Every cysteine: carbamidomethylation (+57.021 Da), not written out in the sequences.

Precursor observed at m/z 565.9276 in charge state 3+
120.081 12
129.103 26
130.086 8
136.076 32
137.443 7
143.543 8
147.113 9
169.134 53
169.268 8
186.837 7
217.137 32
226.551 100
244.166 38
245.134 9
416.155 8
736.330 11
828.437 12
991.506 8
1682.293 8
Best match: LMEDDTYNGYHIPK
Est. probability: 0.90
PTMs: none
Molecular formula: C75H110N18O25S
Backbone bonds with an ion: 5 of 13
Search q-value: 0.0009
Observed mass: 1694.761 Da
Fragment ions: 129.103: y(1)-H2O, 130.086: y(1)-NH3, 136.076: immonium Y, 147.113: y(1), 217.137: a(2), 244.166: y(2), 245.134: b(2), 828.437: y(7), 991.506: y(8)

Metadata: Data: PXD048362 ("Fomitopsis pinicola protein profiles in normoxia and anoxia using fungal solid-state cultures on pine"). Organism(s): Fomitopsis pinicola. The protease used was trypsin. What were the spectra measured on? Orbitrap Exploris 480.